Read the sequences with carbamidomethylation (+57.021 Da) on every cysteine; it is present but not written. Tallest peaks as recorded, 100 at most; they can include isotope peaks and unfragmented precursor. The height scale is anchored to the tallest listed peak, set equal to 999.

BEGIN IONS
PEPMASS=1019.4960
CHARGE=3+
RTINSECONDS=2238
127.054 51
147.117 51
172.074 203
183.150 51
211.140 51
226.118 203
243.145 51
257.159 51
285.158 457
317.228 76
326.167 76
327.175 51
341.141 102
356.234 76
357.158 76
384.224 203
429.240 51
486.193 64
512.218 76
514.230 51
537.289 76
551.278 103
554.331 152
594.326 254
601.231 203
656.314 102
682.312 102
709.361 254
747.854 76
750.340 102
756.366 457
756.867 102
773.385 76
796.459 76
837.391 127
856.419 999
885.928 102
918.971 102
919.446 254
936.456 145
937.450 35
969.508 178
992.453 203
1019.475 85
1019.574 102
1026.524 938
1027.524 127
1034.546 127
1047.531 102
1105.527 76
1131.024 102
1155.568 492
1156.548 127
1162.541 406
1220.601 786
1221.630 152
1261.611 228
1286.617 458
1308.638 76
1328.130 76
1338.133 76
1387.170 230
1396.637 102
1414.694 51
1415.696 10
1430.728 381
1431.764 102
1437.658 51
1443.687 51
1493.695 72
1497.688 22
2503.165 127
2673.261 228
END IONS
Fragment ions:
594.326 y5
709.361 y6
856.419 y7
969.508 y8
1026.524 y9
1155.568 y10
1286.617 y11
1414.694 y12
756.366 y13^2
1131.024 y20^2
2503.165 y22
1308.638 y23^2
2673.261 y24
172.074 b2
285.158 b3
384.224 b4
554.331 b6
1034.546 b10
1220.601 b12
1430.728 b14
773.385 b15^2
885.928 b17^2
1396.637 y12-H2O
1493.695 y13-H2O
747.854 y13-NH3^2
1328.130 y24-H2O^2
537.289 b11-H2O^2
257.159 a3
226.118 internal-PQ
357.158 internal-PQM
756.867 y13^2 isotope
1027.524 y9 isotope
1415.696 y12 isotope
Sequence: GNIVGLNQHTGEPIDPQMEGIFDNYAVK
Chance of being right: 99%
Modifications: none
Molecular formula: C134H206N36O44S
Theoretical neutral mass: 3055.4709 Da
Bonds covered: 18 of 27
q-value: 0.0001
Stretches of unproven order: G1-N2, N7-Q8, H9-T10, G11-E12, P13-I14, N24-K28

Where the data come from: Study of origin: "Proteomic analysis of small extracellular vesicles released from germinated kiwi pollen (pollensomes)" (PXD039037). The sample is from Actinidia chinensis. enzyme=trypsin. Measured on TripleTOF 6600.